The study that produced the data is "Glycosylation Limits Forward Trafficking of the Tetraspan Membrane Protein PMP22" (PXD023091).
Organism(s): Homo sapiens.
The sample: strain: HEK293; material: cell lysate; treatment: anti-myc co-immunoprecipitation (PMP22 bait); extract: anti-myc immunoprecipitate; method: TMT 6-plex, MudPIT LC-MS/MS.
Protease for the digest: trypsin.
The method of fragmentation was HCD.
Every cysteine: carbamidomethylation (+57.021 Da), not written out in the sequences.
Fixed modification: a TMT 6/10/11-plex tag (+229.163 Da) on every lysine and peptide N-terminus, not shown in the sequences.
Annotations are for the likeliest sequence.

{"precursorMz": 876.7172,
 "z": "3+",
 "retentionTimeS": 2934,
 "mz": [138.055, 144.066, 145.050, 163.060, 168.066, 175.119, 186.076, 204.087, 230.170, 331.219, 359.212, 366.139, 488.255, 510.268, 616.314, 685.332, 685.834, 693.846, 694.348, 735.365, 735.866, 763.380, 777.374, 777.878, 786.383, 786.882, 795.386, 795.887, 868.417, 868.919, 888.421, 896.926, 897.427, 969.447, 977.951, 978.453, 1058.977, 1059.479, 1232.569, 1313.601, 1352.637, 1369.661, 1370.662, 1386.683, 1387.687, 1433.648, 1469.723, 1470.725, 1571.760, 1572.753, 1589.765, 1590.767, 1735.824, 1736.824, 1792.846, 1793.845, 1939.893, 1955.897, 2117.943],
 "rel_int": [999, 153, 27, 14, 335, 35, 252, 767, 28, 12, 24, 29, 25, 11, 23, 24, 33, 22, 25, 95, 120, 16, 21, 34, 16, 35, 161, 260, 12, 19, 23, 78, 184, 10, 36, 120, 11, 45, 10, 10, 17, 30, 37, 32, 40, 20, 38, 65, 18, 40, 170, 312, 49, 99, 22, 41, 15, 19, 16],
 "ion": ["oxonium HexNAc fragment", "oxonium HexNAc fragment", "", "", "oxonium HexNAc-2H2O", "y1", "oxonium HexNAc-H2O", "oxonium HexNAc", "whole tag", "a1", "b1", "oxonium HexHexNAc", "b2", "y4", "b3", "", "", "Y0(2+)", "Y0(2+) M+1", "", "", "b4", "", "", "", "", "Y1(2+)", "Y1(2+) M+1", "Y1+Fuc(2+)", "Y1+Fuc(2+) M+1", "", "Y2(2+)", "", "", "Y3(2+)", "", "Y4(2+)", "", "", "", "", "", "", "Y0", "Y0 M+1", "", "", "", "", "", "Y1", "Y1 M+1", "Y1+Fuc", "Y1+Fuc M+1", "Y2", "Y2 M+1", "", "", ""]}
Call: EEQFN(HexNAc3Hex3Fuc1)STFR (90%)
PTMs: an N-glycan of composition HexNAc3Hex3Fuc1 on N5 | Formula: C106[13C]4H171N18[15N]O54 | Precursor mass error: -1.0 ppm | Explained intensity: 78% | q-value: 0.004 | Source protein: Immunoglobulin heavy constant gamma 2 (IGHG2, P01859) | Protein positions: 172-180 | Observed mass: 2627.130 Da | Order not shown by the fragments: S6-F8